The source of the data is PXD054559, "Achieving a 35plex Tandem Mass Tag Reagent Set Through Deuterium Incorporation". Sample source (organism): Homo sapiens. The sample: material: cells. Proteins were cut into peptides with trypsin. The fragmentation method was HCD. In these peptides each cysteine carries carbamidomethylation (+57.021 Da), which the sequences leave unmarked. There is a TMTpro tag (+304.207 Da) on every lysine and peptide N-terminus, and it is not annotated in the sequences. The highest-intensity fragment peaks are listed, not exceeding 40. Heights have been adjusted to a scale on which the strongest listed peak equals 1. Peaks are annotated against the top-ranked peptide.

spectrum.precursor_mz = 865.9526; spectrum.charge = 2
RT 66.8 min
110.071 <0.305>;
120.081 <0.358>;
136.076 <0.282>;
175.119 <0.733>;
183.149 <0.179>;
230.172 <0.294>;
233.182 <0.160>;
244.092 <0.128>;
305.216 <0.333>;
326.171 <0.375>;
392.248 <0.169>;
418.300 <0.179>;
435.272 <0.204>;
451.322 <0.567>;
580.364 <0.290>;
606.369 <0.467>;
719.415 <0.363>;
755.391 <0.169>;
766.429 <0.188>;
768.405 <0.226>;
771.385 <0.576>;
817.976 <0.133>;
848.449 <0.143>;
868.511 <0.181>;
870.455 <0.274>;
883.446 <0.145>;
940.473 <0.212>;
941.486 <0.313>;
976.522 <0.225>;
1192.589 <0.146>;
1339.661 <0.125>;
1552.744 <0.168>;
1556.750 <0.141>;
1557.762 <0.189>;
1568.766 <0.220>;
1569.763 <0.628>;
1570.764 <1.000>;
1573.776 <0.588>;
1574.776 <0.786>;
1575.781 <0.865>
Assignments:
175.119 → y1 +R
435.272 → y3 +FL
848.449 → y7
976.522 → y8 +Q
1192.589 → y10 +SE
1339.661 → y11 +F
392.248 → b1 +S
755.391 → b4 +FSE
883.446 → b5 +Q
940.473 → b6 +G
120.081 → F immonium
305.216 → intact tag
Proposed sequence: SFSEQGINEFLR
Est. probability: 0.99
Next best: none found
Chemical formula: C71[13C]7H120N18[15N]2O24
Calculated mass: 1729.8960 Da
Precursor mass error: -3.1 ppm
Protein's organism: Homo sapiens
Observed mass: 1729.891 Da